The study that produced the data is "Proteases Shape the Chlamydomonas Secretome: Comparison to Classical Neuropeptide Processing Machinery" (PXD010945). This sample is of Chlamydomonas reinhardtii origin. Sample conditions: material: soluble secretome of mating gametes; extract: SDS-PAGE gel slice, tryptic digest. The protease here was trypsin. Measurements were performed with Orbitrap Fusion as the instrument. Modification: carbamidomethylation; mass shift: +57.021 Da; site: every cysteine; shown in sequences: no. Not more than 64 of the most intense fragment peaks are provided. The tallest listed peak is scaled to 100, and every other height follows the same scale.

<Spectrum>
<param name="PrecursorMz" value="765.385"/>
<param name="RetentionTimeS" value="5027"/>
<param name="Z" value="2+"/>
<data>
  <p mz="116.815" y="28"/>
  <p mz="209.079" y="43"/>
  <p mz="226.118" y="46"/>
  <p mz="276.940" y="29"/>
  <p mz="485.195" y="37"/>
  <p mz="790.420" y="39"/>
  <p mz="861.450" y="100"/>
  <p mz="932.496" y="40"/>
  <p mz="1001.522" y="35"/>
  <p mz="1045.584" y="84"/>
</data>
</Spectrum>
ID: SGDPGALAAFTAAPQR
Estimated probability: 90%
Elemental formula: C66H104N20O22
Share of listed intensity explained: 72%
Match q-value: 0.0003
From protein: Aminoacyl-transfer RNA synthetases class-II family profile domain-containing protein (CHLRE_02g142352v5, A0A2K3E417)
Position in protein: 269-284
Precursor neutral mass: 1528.755 Da
Assigned peaks: y8 861.450 | y10 1045.584 | int PQ 226.118 | y9 932.496 | y7 790.420 | b6 485.195